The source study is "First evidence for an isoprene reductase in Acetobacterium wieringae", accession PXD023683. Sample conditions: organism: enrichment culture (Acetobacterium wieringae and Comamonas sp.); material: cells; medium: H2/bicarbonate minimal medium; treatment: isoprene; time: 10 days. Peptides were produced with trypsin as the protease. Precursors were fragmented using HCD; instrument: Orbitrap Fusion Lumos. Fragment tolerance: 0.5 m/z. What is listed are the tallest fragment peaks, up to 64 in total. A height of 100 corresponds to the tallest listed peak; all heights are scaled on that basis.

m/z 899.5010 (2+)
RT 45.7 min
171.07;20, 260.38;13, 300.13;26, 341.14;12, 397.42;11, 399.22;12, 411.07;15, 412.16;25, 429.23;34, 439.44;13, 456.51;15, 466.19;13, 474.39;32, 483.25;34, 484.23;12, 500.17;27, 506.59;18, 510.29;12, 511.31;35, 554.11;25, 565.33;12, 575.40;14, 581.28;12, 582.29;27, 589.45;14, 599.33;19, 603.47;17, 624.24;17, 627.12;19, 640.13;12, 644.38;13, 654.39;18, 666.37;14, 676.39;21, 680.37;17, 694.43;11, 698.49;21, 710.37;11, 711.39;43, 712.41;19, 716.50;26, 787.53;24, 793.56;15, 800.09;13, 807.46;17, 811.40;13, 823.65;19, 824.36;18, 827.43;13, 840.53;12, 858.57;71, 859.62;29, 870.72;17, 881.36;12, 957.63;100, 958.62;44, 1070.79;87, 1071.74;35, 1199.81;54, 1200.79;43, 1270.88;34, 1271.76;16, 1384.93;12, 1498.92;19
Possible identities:
1. VAENNAEIVAALETLIK (confidence 99%)
Elemental formula: C79H136N20O27
Theoretical neutral mass: 1796.9884 Da
Precursor error: -0.5 ppm
Order not fixed by the main ion series: V1-A2, T14-L15, I16-K17
Fragment matches: [(171.07, "b2"), (260.38, "y2"), (300.13, "b3"), (474.39, "y4"), (510.29, "b5-H2O"), (511.31, "b5-NH3"), (581.28, "b6-H2O"), (582.29, "b6-NH3"), (599.33, "b6"), (603.47, "y5"), (698.49, "y6-H2O"), (710.37, "b7-H2O"), (711.39, "b7-NH3"), (712.41, "b7-NH3 M+1"), (716.50, "y6"), (787.53, "y7"), (824.36, "b8-NH3"), (840.53, "y8-H2O"), (858.57, "y8"), (859.62, "y8 M+1"), (957.63, "y9"), (958.62, "y9 M+1"), (1070.79, "y10"), (1071.74, "y10 M+1"), (1199.81, "y11"), (1200.79, "y11 M+1"), (1270.88, "y12"), (1271.76, "y12 M+1"), (1384.93, "y13"), (1498.92, "y14")]